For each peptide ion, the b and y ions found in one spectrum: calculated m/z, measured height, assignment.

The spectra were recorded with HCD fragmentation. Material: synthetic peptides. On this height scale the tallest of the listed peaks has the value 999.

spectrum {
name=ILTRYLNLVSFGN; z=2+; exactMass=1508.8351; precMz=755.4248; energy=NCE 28
(133.061, 220) y1
(190.082, 539) y2
(227.175, 49) b2
(328.223, 7) b3
(337.151, 360) y3
(424.183, 484) y4
(437.761, 86) b7(2+)
(484.324, 23) b4
(494.303, 166) b8(2+)
(523.251, 111) y5
(543.837, 67) b9(2+)
(587.353, 122) b10(2+)
(636.335, 35) y6
(647.388, 38) b5
(660.887, 9) b11(2+)
(689.398, 43) b12(2+)
(750.378, 26) y7
(760.472, 157) b6
(863.462, 7) y8
(874.515, 196) b7
(987.599, 344) b8
(1086.667, 999) b9
(1173.699, 394) b10
(1182.627, 7) y10
(1283.674, 47) y11
(1320.767, 138) b11
(1377.789, 69) b12
(1396.758, 7) y12
}

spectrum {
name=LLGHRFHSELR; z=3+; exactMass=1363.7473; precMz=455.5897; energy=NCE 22
(175.119, 8) y1
(227.175, 87) b2
(288.203, 39) y2
(321.172, 9) y5(2+)
(362.716, 6) b6(2+)
(417.246, 28) y3
(431.246, 22) b7(2+)
(472.757, 26) y7(2+)
(504.278, 37) y4
(539.283, 48) b9(2+)
(541.286, 61) y8(2+)
(569.797, 999) y9(2+)
(626.339, 218) y10(2+)
(641.337, 8) y5
}

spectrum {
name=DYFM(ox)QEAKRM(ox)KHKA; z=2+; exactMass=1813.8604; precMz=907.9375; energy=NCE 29
(218.150, 175) y2
(279.098, 140) b2
(355.209, 576) y3
(483.304, 74) y4
(573.201, 73) b4
(768.892, 101) y12(2+)
(786.440, 240) y6
(830.303, 101) b6
(850.424, 438) y13(2+)
(863.414, 999) b13(2+)
(985.572, 156) y8
(1185.536, 82) b9
}

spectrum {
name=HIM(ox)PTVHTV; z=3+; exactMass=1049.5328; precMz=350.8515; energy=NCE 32
(110.071, 999) Imm-H
(118.086, 119) y1
(199.596, 32) b3(2+)
(219.134, 82) y2
(251.150, 465) b2
(356.193, 114) y3
(398.186, 148) b3
(455.261, 34) y4
(556.309, 19) y5
}

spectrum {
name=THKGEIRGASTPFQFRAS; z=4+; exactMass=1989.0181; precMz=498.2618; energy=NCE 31
(106.050, 95) y1
(177.087, 8) y2
(239.114, 104) b2
(240.632, 30) y4(2+)
(304.661, 21) y5(2+)
(333.188, 75) y3
(367.209, 16) b3
(380.204, 10) b11(3+)
(426.722, 90) y7(2+)
(475.762, 15) b9(2+)
(479.925, 15) y13(3+)
(480.257, 751) y4
(504.264, 19) b14(3+)
(519.278, 118) b10(2+)
(569.802, 654) b11(2+)
(608.315, 999) y5
(630.331, 50) y17(3+)
(691.862, 82) b13(2+)
(755.383, 199) y6
(852.436, 26) y7
}

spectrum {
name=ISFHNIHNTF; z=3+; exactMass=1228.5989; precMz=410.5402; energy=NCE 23
(166.086, 999) y1
(267.134, 173) y2
(482.243, 388) b8(2+)
(515.249, 155) y8(2+)
(532.767, 876) b9(2+)
(558.765, 313) y9(2+)
}

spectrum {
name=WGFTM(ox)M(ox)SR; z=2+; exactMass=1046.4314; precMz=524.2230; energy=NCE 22
(175.119, 96) y1
(244.108, 633) b2
(262.151, 165) y2
(329.138, 34) y5(2+)
(391.176, 308) b3
(402.673, 484) y6(2+)
(409.186, 206) y3
(431.183, 108) y7(2+)
(492.224, 919) b4
(556.222, 323) y4
(639.260, 32) b5
(657.269, 900) y5
(786.295, 26) b6
(804.338, 613) y6
(861.359, 999) y7
}

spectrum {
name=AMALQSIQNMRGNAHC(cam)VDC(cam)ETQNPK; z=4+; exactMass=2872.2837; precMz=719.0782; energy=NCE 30
(147.113, 75) y1
(203.085, 999) b2
(244.166, 476) y2
(274.122, 831) b3
(358.208, 135) y3
(387.206, 67) b4
(486.267, 40) y4
(515.265, 30) b5
(587.315, 117) y5
(625.761, 35) y10(2+)
(677.625, 47) y17(3+)
(694.290, 129) y11(2+)
(716.357, 49) y6
(720.311, 71) y18(3+)
(729.809, 35) y12(2+)
(758.005, 139) y19(3+)
(787.016, 668) y20(3+)
(829.702, 481) y21(3+)
(867.397, 243) y22(3+)
(876.388, 186) y7
(877.382, 77) b23(3+)
(891.076, 340) y23(3+)
(892.411, 58) b16(2+)
(958.912, 47) y16(2+)
(991.415, 281) y8
(1015.933, 117) y17(2+)
(1079.962, 197) y18(2+)
(1090.483, 177) y9
(1136.504, 78) y19(2+)
(1180.020, 168) y20(2+)
(1250.514, 159) y10
}

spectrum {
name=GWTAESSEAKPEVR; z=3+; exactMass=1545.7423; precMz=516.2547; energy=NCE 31
(175.119, 117) y1
(244.108, 587) b2
(250.645, 14) y4(2+)
(274.187, 329) y2
(345.156, 51) b3
(350.211, 180) y6(2+)
(403.230, 17) y3
(414.732, 24) y7(2+)
(458.248, 127) y8(2+)
(500.283, 728) y4
(501.764, 399) y9(2+)
(566.286, 464) y10(2+)
(601.804, 563) y11(2+)
(628.378, 179) y5
(652.328, 999) y12(2+)
(686.823, 88) b13(2+)
(699.415, 272) y6
(828.457, 100) y7
(915.489, 173) y8
(1002.521, 289) y9
(1131.564, 103) y10
}

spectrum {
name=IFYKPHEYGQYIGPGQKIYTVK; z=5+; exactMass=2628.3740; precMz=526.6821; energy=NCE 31
(147.113, 131) y1
(246.181, 44) y2
(261.160, 140) b2
(345.206, 96) y9(3+)
(347.229, 38) y3
(364.213, 17) y10(3+)
(424.223, 34) b3
(458.240, 25) b7(2+)
(468.779, 64) y8(2+)
(510.292, 63) y4
(517.306, 281) y9(2+)
(539.771, 31) b8(2+)
(545.816, 999) y10(2+)
(568.282, 64) b9(2+)
(602.358, 155) y11(2+)
(623.376, 37) y5
(626.977, 29) b16(3+)
(632.311, 410) b10(2+)
(683.890, 47) y12(2+)
(713.843, 157) b11(2+)
(751.471, 44) y6
(936.551, 37) y8
(1263.616, 29) b10
}

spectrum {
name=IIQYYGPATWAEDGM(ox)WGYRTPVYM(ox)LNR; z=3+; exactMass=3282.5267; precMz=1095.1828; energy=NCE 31
(175.119, 159) y1
(227.175, 295) b2
(355.234, 999) b3
(518.297, 239) b4
(681.361, 50) b5
(693.353, 61) y11(2+)
(738.382, 44) b6
(888.421, 217) y14(2+)
(908.466, 63) y7
(945.935, 50) y15(2+)
(1010.456, 58) y16(2+)
(1045.975, 108) y17(2+)
(1139.014, 98) y18(2+)
(1189.538, 65) y19(2+)
(1273.583, 100) y21(2+)
(1302.094, 237) y22(2+)
(1383.626, 109) y23(2+)
(1498.193, 77) b25(2+)
}

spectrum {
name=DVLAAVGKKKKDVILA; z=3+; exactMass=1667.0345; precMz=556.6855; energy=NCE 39
(203.139, 372) y2
(215.103, 999) b2
(316.223, 21) y3
(328.187, 286) b3
(399.224, 107) b4
(470.261, 29) b5
(550.364, 36) y10(2+)
(569.869, 705) b11(2+)
(599.898, 66) y11(2+)
(635.416, 102) y12(2+)
(658.413, 32) y6
(670.935, 178) y13(2+)
(676.917, 29) b13(2+)
(727.477, 195) y14(2+)
(733.459, 58) b14(2+)
(786.508, 38) y7
(914.603, 44) y8
(1099.720, 52) y10
(1138.731, 112) b11
}

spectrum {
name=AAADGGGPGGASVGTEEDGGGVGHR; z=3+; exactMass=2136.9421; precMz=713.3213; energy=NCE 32
(143.081, 813) b2
(175.119, 340) y1
(214.119, 242) b3
(320.170, 89) y7(2+)
(329.146, 125) b4
(369.199, 504) y3
(639.332, 643) y7
(678.811, 100) y14(2+)
(754.359, 370) y8
(771.351, 91) y17(2+)
(819.877, 999) y18(2+)
(848.388, 296) y19(2+)
(876.898, 279) y20(2+)
(883.402, 591) y9
(905.409, 328) y21(2+)
(962.923, 93) y22(2+)
(998.441, 111) y23(2+)
(1012.444, 371) y10
(1113.492, 129) y11
(1170.513, 884) y12
(1356.614, 148) y14
}

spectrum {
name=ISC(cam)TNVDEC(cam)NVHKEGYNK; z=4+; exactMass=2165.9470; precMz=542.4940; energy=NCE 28
(147.113, 23) y1
(201.123, 120) b2
(261.156, 33) y2
(361.154, 18) b3
(369.693, 16) y6(2+)
(438.222, 27) y7(2+)
(459.879, 21) y11(3+)
(462.202, 30) b4
(481.241, 44) y4
(498.221, 69) y12(3+)
(544.778, 48) y9(2+)
(576.245, 227) b5
(602.941, 15) y15(3+)
(610.283, 48) y5
(624.793, 272) y10(2+)
(656.284, 123) y16(3+)
(675.313, 39) b6
(685.295, 87) y17(3+)
(689.314, 355) y11(2+)
(746.828, 999) y12(2+)
(790.340, 24) b7
(796.362, 150) y13(2+)
(853.384, 157) y14(2+)
(875.437, 66) y7
(903.907, 233) y15(2+)
(974.505, 10) y8
}